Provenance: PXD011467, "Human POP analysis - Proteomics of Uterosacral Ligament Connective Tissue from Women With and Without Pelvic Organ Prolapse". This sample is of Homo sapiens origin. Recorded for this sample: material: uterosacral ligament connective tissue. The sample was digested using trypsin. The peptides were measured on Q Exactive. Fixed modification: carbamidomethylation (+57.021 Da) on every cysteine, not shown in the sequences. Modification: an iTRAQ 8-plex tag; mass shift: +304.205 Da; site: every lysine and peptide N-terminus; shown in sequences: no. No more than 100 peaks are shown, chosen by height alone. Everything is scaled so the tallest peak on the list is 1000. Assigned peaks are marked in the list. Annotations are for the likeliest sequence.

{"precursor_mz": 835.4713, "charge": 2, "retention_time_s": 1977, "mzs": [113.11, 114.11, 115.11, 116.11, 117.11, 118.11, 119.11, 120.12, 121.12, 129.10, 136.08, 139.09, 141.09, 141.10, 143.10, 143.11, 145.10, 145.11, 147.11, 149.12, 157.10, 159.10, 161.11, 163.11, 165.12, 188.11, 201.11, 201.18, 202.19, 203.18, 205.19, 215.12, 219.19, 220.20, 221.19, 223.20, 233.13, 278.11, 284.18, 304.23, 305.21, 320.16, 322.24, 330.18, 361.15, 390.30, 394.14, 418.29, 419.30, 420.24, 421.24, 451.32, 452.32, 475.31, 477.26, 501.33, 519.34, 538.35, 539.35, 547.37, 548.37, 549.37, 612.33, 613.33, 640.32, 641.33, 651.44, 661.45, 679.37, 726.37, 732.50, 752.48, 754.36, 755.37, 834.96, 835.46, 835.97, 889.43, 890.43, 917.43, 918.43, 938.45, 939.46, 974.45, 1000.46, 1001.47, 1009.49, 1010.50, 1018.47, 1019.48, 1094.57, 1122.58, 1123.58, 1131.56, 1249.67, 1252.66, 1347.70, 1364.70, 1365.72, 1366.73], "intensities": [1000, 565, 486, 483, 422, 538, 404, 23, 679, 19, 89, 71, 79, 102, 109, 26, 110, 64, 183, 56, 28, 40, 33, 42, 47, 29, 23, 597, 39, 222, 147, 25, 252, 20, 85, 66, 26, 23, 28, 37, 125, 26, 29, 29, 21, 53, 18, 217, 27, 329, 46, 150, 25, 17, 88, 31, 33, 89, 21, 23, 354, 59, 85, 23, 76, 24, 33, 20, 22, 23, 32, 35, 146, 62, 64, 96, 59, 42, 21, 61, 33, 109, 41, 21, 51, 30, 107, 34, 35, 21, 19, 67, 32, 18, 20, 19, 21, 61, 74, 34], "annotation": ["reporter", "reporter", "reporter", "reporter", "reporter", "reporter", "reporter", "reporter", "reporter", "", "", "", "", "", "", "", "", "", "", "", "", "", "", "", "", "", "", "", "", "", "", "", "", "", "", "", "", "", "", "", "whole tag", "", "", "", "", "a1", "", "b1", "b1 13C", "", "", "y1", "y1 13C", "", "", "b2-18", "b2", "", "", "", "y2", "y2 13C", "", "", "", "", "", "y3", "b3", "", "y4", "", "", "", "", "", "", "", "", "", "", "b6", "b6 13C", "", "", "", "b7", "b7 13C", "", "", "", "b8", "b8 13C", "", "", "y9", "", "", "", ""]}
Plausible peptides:
1) ITCSGDALPK, probability 99%
PTMs: only the fixed ones
Molecular formula: C58[13C]14H124N18[15N]2O22S
Theoretical neutral mass: 1668.9330 Da
Cleavages seen: 7 of 9
Observed mass: 1668.928 Da
Order taken from the database: S4-D6
Probably co-isolated: DGYNYTLSK [z=2] - 477.26 = b2; 538.35 = y2; 640.32 = b3; 752.48 = y4; 754.36 = b4; 917.43 = b5; 1018.47 = b6; 1131.56 = b7; 1249.67 = y8